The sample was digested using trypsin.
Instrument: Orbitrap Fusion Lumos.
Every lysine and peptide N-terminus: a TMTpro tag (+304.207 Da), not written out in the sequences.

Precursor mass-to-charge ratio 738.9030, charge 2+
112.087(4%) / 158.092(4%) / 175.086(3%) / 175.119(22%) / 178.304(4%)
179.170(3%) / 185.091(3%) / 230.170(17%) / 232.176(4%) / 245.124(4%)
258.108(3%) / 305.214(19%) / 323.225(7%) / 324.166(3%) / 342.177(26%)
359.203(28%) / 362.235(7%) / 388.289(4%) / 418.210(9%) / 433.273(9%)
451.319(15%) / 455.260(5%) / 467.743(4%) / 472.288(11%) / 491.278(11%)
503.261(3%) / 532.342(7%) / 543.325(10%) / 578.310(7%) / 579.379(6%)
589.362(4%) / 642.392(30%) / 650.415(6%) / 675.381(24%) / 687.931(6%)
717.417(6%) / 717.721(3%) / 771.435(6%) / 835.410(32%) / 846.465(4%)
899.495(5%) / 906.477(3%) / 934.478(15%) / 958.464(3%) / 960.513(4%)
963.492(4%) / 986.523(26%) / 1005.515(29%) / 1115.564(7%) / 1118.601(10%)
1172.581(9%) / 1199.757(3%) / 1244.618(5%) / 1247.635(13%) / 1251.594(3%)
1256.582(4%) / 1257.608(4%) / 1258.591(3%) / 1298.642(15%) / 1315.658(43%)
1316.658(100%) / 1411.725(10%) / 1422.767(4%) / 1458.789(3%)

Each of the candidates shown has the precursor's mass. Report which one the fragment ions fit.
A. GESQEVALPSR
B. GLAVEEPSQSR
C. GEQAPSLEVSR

A: GESQEVALPSR.

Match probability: 0.99
Identified fragments: 175.119 = y1; 359.203 = y3; 472.288 = y4; 543.325 = y5; 642.392 = y6; 771.435 = y7; 899.495 = y8; 986.523 = y9; 1115.564 = y10; 362.235 = b1; 491.278 = b2; 578.310 = b3; 835.410 = b5; 934.478 = b6; 1005.515 = b7; 1118.601 = b8; 158.092 = y1-NH3; 245.124 = y2-NH3; 342.177 = y3-NH3; 455.260 = y4-NH3; 906.477 = a6; 185.091 = int(PS); 258.108 = int(QE); 112.087 = R-NH3 immonium; 305.214 = whole tag